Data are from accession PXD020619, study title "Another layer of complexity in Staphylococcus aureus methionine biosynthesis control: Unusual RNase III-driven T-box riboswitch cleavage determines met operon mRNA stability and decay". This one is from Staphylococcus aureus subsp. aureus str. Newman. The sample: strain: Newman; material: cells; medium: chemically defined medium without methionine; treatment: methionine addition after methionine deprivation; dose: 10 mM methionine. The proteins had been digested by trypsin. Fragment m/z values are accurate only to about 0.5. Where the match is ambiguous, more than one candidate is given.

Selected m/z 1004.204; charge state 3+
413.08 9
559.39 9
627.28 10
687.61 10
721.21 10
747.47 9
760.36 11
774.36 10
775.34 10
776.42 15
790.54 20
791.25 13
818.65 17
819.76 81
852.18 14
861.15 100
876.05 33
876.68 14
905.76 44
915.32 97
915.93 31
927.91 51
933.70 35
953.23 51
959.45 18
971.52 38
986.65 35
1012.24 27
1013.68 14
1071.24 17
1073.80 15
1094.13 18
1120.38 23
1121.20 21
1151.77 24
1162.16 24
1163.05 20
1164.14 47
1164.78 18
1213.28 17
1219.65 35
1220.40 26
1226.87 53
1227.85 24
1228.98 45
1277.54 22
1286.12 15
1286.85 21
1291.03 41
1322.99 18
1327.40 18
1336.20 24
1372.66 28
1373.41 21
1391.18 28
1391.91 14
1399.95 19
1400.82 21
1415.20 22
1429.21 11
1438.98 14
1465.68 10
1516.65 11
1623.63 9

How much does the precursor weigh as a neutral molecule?
3009.590 Da. Working: subtract the proton mass 1.00728 from the m/z, then multiply by 3.

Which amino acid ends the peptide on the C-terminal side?
K (lysine).

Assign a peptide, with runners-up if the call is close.
- VIQVDEPALR[+10.0083]EGLPLR[+10.0083]SEYHEQYLK[+8.0142]	very high

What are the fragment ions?
559.39  y4
791.25  y12++
819.76  y20+++
861.15  b22+++
876.05  y14++
915.32  b23+++
933.70  y23+++
953.23  b24+++
971.52  y24+++ or y7-NH3
1012.24  b18++
1071.24  y17-H2O++
1162.16  b20++
1164.14  y19++
1226.87  b21++
1228.98  y20++
1286.12  y21++
1291.03  b22++
1372.66  b23++
1399.95  y23++
1429.21  b24++
1465.68  y11-H2O

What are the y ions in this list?
y4, y12, y14, y19, y20, y21 and y23.

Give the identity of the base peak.
m/z 861.15 is identified as b22+++, representing the first 22 residues (VIQVDEPALREGLPLRSEYHEQ), charge 3+.